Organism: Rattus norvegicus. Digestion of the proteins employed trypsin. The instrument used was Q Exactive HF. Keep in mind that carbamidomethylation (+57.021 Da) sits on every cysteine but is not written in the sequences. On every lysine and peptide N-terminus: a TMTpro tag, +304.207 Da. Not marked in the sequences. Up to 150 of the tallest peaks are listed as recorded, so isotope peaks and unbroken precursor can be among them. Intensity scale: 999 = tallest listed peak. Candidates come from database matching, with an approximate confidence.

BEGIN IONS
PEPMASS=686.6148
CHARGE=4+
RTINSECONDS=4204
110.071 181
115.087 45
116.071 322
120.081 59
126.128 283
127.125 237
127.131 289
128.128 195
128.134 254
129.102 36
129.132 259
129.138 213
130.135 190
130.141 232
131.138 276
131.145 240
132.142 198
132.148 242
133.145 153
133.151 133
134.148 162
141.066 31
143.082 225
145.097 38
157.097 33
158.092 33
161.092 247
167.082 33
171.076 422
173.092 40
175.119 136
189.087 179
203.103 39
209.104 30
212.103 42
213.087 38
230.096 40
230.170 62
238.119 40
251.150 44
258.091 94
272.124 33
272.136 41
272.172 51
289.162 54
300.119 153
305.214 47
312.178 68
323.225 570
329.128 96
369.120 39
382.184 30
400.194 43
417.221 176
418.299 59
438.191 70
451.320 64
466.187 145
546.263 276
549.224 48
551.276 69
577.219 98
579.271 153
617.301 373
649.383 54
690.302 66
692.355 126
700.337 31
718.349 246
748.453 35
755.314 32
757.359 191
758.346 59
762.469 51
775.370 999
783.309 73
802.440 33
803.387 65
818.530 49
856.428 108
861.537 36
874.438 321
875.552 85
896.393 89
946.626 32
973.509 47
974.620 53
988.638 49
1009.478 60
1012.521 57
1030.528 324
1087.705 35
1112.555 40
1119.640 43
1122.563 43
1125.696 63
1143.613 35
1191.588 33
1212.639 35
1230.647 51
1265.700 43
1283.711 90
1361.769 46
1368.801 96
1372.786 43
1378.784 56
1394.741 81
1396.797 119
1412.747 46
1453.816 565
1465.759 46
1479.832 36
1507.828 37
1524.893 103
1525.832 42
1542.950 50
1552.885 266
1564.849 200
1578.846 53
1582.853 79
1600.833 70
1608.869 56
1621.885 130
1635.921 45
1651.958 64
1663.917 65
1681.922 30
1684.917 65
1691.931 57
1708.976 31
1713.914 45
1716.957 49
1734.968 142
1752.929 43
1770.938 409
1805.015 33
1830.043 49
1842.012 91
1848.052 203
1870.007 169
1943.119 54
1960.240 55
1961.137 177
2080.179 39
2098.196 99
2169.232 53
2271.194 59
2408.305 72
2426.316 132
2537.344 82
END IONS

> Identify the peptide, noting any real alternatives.
STEPCAHLLISSIGVVGTAEQNR
Est. probability: 0.99

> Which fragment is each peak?
- y7, 775.370
- b14, 1770.938
- y5, 617.301
- y10, 1030.528
- y8, 874.438
- reporter, 127.131
- reporter, 126.128
- reporter, 131.138
- y4, 546.263
- reporter, 129.132
- reporter, 128.134
- y6, 718.349
- reporter, 132.148
- reporter, 131.145
- reporter, 127.125
- reporter, 130.141
- reporter, 129.138
- reporter, 132.142
- reporter, 128.128
- y7-H2O, 757.359
- reporter, 130.135
- immonium H, 110.071
- y3, 417.221
- b15, 1870.007
- reporter, 134.148
- internal-PCAHL, 579.271
- reporter, 133.145
- internal-PCAH, 466.187
- y1, 175.119
- reporter, 133.151
- internal-PCAHLL, 692.355
- y8-H2O, 856.428
- internal-PCA, 329.128
- a15, 1842.012
- b12, 1600.833
- y7-NH3, 758.346
- y10-H2O, 1012.521
- y2, 289.162
- y12, 1230.647
- y9, 973.509
- cleaved tag, 305.214
- y14-H2O, 1412.747
- b13, 1713.914
- y3-NH3, 400.194
- b14-H2O, 1752.929
- y15-H2O, 1525.832
- y2-NH3, 272.136
- y11, 1143.613
- y12-H2O, 1212.639
- y1-NH3, 158.092
- y6-H2O, 700.337

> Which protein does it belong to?
D-dopachrome decarboxylase (Ddt, P80254), residues 53 to 75.